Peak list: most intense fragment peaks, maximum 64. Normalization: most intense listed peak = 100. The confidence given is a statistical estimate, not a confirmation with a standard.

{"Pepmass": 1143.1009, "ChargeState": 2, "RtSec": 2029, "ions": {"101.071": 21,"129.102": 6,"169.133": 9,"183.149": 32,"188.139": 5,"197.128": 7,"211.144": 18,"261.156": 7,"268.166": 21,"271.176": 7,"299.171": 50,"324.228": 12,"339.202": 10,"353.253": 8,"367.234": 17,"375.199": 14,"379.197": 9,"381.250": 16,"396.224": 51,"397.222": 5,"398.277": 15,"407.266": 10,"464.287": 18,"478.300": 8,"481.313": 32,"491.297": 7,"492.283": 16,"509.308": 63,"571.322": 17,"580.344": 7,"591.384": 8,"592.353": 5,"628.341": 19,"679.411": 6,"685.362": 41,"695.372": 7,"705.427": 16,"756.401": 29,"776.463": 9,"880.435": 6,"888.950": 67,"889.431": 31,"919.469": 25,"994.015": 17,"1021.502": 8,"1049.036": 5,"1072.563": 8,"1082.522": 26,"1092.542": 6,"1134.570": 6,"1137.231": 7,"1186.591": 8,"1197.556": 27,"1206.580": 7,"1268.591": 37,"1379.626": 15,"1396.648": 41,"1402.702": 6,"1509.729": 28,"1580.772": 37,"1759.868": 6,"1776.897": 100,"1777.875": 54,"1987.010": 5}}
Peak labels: 1776.897 is y18, 888.950 is y18²⁺, 509.308 is b5, 396.224 is b4, 299.171 is b3, 685.362 is y8, 1396.648 is y14, 1580.772 is y16, 1268.591 is y13, 183.149 is internal-PI-CO, 481.313 is a5, 756.401 is y9, 1509.729 is y15, 1197.556 is y12, 1082.522 is y11, 919.469 is y10, 101.071 is Imm-Q, 268.166 is internal-PVA, 628.341 is y7, 211.144 is internal-PI, 571.322 is y6, 994.015 is y20²⁺, 705.427 is b7, 492.283 is b5-NH3, 381.250 is internal-IPVA, 1379.626 is y14-NH3, 375.199 is y4, 339.202 is internal-QPI, 407.266 is internal-PIPV, 169.133 is internal-PV-CO, 776.463 is b8, 379.197 is b4-NH3, 591.384 is internal-PIPVAI, 478.300 is internal-PIPVA, 261.156 is y3, 580.344 is internal-PVAIQA, 491.297 is b5-H2O, 271.176 is a3, 197.128 is internal-PV, 1759.868 is y18-NH3, 129.102 is y1-H2O, 880.435 is y18-NH3²⁺, 1049.036 is y21-H2O²⁺, 1987.010 is y20
Matches:
- LGQPIPVAIQADYYAGGPVNGGK 0.99
Molecular formula: C104H161N27O31; Share of listed intensity explained: 81%; Backbone bonds with an ion: 16 of 22; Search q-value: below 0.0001; Protein match: Alpha-2-macroglobulin domain protein (Amuc_1565, B2ULJ9); Order not shown by the fragments: L1-Q3, P6-V7, P18-V19, G21-K23

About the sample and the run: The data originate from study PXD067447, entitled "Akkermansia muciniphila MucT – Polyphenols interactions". The biological material was derived from Akkermansia muciniphila ATCC BAA-835. Conditions of this sample: strain: MucT (ATCC BAA-835); material: cells; medium: basal medium; treatment: vehicle control; time: 12 h. The proteins had been digested by trypsin. Fragmentation was carried out by HCD, with Orbitrap Exploris 480 as the instrument.